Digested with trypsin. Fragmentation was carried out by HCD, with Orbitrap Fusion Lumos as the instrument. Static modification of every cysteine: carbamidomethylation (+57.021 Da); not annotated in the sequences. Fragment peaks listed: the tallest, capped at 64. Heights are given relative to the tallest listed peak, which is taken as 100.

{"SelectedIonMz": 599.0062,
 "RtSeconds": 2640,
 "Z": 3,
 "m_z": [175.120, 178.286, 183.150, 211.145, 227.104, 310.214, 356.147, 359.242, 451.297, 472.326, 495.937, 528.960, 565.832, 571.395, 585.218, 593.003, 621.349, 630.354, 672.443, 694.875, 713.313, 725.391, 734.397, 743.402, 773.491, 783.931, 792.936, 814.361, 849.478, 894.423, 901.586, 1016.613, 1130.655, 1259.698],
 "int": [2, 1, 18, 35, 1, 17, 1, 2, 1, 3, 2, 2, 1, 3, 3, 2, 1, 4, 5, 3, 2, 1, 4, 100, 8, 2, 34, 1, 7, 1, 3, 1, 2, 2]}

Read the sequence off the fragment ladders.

The precursor appears at m/z 599.0062 with charge 3+; its neutral mass is 1793.997 Da.

y series, read from the C-terminus, beginning at water plus a proton (19.018):
y1 175.120: +156.102 = R
y3 359.242: +184.122 = a mass that would fit A + L/I
y4 472.326: +113.084 = L/I
y5 571.395: +99.069 = V
y6 672.443: +101.048 = T
y7 773.491: +101.048 = T
y8 901.586: +128.095 = K
y9 1016.613: +115.027 = D
y10 1130.655: +114.042 = N
y11 1259.698: +129.043 = E
Spacing between the final y ion and MH+: 535.31 = residues not identified by this step

The b series is read from the N-terminus and starts from a proton (1.007):
b2 211.145: +210.138 = a mass that would fit L/I + P
b3 310.214: +99.069 = V
b(n) 894.423: +584.209 = residues not identified by this step

Given the precursor mass, the b ion at 310.214 and the y ion at 1259.698 break bonds that are 226.10 apart: a mass that would fit E + P

Putting the steps together: {210.138}V{226.10}ENDKTTVL{184.122}R. This is not a full sequence. Any L could be I.

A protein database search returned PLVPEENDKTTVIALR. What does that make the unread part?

- PL: calculated 210.137, observed 210.138
- PE: calculated 226.095, observed 226.10
- AL: calculated 184.121, observed 184.122
The peptide's calculated mass is 1793.989 Da.

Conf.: almost certain
Fragment ions: y1 = 175.120, a2 = 183.150, b2 = 211.145, internal PE = 227.104, b3 = 310.214, internal PEE = 356.147, y3 = 359.242, y8(2+) = 451.297, y4 = 472.326, y13(3+) = 495.937, y14(3+) = 528.960, y10(2+) = 565.832, y5 = 571.395, internal PEEND = 585.218, precursor-H2O(3+) = 593.003, y11-H2O(2+) = 621.349, y11(2+) = 630.354, y6 = 672.443, y12(2+) = 694.875, internal PEENDK = 713.313, y13-H2O(2+) = 734.397, y13(2+) = 743.402, y7 = 773.491, y14-H2O(2+) = 783.931, y14(2+) = 792.936, y15(2+) = 849.478, b8 = 894.423, y8 = 901.586, y9 = 1016.613, y10 = 1130.655, y11 = 1259.698